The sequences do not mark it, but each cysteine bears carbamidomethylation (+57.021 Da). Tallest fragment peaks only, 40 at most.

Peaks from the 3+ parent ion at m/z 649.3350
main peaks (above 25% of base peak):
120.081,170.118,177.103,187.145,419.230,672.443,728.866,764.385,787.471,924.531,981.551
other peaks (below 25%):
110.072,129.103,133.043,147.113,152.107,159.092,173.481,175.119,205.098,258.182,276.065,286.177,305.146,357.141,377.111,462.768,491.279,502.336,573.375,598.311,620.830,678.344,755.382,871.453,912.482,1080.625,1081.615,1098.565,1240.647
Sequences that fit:
  GFK[hydroxyisobutyryl]ATDCVGHDVATLLR: 0.90
Chemical formula: C84H136N24O27S; Cleavages seen: 13 of 16; Organism: Mus musculus; Measured neutral mass: 1944.983 Da
Fragment annotation: 110.072 immonium H, 120.081 immonium F, 133.043 immonium C(cam), 175.119 y1, 177.103 a2, 205.098 b2, 258.182 internal K[hydroxyisobutyryl]A-CO, 276.065 internal DC, 286.177 internal K[hydroxyisobutyryl]A, 377.111 internal TDC, 419.230 b3, 462.768 y8++, 491.279 y9++, 502.336 y4, 573.375 y5, 620.830 y11++, 672.443 y6, 678.344 y12++, 728.866 y13++, 755.382 y14-H2O++, 764.385 y14++, 787.471 y7, 871.453 y15++, 924.531 y8, 981.551 y9, 1080.625 y10, 1240.647 y11

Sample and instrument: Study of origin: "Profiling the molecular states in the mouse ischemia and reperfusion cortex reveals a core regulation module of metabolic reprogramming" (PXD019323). Source organism: Mus musculus. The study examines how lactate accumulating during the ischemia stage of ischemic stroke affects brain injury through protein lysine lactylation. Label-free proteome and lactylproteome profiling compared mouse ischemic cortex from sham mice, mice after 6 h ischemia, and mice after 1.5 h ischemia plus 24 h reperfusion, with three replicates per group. The protease used was trypsin. The peptide ions were fragmented by HCD; the mass spectrometer was Q Exactive Plus.